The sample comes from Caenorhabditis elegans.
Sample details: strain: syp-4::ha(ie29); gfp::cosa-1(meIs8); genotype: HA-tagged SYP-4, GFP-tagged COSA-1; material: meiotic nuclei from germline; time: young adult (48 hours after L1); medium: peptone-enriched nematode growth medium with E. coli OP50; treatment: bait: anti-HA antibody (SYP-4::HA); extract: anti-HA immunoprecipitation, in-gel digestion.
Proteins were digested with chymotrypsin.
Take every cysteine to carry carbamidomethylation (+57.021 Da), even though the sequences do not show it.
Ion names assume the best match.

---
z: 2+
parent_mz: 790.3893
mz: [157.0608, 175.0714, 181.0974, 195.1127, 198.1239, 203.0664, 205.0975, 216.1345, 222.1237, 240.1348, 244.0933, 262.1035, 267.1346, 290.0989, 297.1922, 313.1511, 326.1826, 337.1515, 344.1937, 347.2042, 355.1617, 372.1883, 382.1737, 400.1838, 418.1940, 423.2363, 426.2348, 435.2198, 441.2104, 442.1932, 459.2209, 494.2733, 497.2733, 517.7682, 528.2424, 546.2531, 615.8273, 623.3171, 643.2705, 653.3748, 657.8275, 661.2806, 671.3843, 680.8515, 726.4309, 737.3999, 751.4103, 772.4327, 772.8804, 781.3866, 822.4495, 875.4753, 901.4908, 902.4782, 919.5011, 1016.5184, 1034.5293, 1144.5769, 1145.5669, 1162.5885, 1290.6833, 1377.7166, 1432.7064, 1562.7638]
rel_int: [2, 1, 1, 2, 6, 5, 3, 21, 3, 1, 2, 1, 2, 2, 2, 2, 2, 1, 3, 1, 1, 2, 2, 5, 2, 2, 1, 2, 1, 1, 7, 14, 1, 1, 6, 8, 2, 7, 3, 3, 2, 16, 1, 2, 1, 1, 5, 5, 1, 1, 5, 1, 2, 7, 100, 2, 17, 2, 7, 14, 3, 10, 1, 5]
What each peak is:
- 267.1346: y2
- 423.2363: y3
- 494.2733: y4
- 623.3171: y5
- 751.4103: y6
- 822.4495: y7
- 919.5011: y8
- 1034.5293: y9
- 517.7682: y9++
- 1162.5885: y10
- 1290.6833: y11
- 1377.7166: y12
- 203.0664: b2
- 290.0989: b3
- 418.1940: b4
- 546.2531: b5
- 661.2806: b6
- 901.4908: y8-H2O
- 902.4782: y8-NH3
- 1016.5184: y9-H2O
- 1144.5769: y10-H2O
- 1145.5669: y10-NH3
- 680.8515: y12-NH3++
- 400.1838: b4-H2O
- 528.2424: b5-H2O
- 643.2705: b6-H2O
- 175.0714: a2
- 262.1035: a3
- 781.3866: prec-H2O++
- 198.1239: internal SK-H2O
- 216.1345: internal SK
- 244.0933: internal QD
- 297.1922: internal PAK
- 326.1826: internal SKQ-H2O
- 344.1937: internal SKQ
- 372.1883: internal KQD
- 426.2348: internal PAKE
- 459.2209: internal DSKQ
- 497.2733: internal PAKEA
- 653.3748: internal PAKEAR
Top candidate: SDSKQDPAKEARTF - 99%
Modified residues: none
Formula: C66H106N20O25
Backbone bonds with an ion: 11 of 13
Taxon: Caenorhabditis elegans
Measured neutral mass: 1578.764 Da
Residues the ladder does not order: S1-D2, T13-F14